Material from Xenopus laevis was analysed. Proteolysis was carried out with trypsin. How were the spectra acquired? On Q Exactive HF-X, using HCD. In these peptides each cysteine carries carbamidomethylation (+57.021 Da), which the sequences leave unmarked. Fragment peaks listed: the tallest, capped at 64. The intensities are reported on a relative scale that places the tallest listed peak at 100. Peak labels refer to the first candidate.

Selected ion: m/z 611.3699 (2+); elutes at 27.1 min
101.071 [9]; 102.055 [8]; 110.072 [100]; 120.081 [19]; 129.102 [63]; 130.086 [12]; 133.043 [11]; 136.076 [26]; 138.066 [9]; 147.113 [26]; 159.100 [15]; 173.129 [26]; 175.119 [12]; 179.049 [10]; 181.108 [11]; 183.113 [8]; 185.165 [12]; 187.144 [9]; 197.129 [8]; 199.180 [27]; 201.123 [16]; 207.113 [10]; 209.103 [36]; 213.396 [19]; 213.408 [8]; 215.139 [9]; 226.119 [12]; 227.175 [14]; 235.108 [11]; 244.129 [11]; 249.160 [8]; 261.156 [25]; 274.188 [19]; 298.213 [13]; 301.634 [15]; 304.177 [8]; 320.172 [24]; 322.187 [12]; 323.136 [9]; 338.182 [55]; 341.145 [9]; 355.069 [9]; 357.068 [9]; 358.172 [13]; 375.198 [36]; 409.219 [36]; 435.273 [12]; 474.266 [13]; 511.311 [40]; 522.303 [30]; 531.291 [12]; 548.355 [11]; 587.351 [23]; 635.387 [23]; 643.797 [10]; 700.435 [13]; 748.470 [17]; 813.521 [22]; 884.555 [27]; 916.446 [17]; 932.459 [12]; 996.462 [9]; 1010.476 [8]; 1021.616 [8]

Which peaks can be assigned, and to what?
147.113 y1+ +K
261.156 y2+ +N
375.198 y3+ +N
474.266 y4+ +V
587.351 y5+ +L
700.435 y6+ +I
813.521 y7+ +L
884.555 y8+ +A
1021.616 y9+ +H
511.311 y9++
201.123 b2+ +SL
338.182 b3+ +H
409.219 b4+ +A
522.303 b5+ +L
635.387 b6+ +I
748.470 b7+ +L
129.102 y1-H2O+
130.086 y1-NH3+
244.129 y2-NH3+
358.172 y3-NH3+
183.113 b2-H2O+
320.172 b3-H2O+
173.129 a2+
181.108 HA-CO internal
199.180 LI-CO internal
209.103 HA internal
227.175 LI internal
298.213 ALI internal
322.187 LHA internal
435.273 LHAL internal
110.072 imm H

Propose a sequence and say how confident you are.
SLHALILVNNK
Certainty: very high, 99%

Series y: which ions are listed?
y1, y2, y3, y4, y5, y6, y7, y8 and y9.

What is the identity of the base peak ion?
m/z 110.072: imm H, the immonium ion of histidine.

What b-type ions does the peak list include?
b2, b3, b4, b5, b6 and b7.